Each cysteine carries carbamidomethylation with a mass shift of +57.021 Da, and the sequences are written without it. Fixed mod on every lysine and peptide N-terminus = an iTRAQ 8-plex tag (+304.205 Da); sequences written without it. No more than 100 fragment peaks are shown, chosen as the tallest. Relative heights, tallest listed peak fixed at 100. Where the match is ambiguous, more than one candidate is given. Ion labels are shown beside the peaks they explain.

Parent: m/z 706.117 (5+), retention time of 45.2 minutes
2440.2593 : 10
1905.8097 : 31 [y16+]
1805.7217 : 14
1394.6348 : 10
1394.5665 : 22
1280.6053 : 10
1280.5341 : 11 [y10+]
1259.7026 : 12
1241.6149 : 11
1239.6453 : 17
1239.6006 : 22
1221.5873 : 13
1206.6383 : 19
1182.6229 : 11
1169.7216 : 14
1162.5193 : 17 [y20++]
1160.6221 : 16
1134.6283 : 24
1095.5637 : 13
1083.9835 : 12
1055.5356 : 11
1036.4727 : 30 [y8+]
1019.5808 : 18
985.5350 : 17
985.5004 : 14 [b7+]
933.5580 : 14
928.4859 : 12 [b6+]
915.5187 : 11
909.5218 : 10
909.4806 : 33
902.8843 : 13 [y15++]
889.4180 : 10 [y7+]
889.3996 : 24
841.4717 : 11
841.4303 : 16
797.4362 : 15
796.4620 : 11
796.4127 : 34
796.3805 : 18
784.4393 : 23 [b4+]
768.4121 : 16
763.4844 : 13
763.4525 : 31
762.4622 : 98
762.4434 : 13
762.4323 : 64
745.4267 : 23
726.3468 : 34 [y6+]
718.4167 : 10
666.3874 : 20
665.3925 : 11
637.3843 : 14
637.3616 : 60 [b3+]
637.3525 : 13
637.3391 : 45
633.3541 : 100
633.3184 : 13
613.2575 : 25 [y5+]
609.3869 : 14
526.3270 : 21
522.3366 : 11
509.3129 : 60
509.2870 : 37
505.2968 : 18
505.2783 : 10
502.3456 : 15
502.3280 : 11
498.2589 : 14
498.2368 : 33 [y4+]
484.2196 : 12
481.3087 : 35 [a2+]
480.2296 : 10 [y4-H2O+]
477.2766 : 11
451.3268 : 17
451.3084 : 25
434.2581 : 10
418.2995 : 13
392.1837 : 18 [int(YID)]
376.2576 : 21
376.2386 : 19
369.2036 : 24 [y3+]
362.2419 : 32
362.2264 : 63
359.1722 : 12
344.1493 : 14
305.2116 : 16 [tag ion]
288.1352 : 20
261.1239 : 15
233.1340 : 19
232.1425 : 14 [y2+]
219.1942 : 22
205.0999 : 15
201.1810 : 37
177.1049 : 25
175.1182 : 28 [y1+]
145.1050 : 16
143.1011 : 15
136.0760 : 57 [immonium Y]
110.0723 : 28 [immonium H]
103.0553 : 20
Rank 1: GFQFGSGFAGTFLTGSEHNDEFYIDEHGR
Chance of being right: 99%
Modified residues: only the fixed ones | Calculated monoisotopic mass: 3525.6169 Da | Observed mass: 3525.549 Da | Order not shown by the fragments: G1-Q3, G5-S6, F8-A9, G10-L13, G15-N19, D20-E21

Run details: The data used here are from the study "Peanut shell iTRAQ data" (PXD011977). Source organism: Arachis hypogaea. Experimental condition: run type: fraction series; material: shell; extract: high-pH reversed-phase peptide fraction; itraq channels: mixed treatment conditions. Proteolysis: trypsin. These spectra were measured on TripleTOF 5600.